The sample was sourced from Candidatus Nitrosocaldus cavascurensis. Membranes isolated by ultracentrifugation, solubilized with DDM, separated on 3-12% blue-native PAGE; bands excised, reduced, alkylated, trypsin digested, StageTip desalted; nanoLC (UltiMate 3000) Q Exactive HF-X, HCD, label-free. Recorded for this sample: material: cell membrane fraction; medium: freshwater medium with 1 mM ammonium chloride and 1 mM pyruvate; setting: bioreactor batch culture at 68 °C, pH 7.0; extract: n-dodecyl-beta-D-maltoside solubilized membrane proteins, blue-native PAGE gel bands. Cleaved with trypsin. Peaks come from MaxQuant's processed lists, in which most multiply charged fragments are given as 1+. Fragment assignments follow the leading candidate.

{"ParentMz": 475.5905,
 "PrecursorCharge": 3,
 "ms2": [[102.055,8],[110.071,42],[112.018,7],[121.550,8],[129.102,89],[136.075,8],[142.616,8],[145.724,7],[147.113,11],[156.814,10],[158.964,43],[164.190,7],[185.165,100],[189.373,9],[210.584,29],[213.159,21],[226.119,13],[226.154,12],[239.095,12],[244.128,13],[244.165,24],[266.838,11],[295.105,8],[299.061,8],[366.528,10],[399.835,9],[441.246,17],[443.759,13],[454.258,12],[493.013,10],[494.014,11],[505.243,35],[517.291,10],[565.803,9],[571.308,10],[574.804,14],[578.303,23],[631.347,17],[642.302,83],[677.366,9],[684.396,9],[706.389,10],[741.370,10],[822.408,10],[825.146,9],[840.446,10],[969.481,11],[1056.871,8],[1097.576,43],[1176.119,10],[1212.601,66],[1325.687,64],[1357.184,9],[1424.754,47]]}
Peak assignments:
147.11 y1
244.17 y2
505.24 y5
642.30 y6
741.37 y7
840.45 y8
969.48 y9
1097.58 y10
366.53 y10(3+)
1212.60 y11
1325.69 y12
213.16 b2
684.40 b6
129.10 y1-H2O
226.15 y2-H2O
441.25 y5-CH4SO
578.30 y6-CH4SO
185.17 a2
454.26 precursor-CH4SO(3+)
1424.75 precursor
244.13 internal DK
102.06 imm. E
110.07 imm. H
Top candidate: VLDKEVVHGGM(+15.99)PK, 99%
PTMs: oxidation on M11
Calculated mass: 1423.7493 Da
Precursor mass error: +0.2 ppm
Explained intensity: 68%
Backbone bonds with an ion: 10 of 12
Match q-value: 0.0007
Protein: Thermosome subunit (ths, A0A2K5ANY4)
Residues: 225-237
Protein's organism: Candidatus Nitrosocaldus
Termini: one end was not made by the enzyme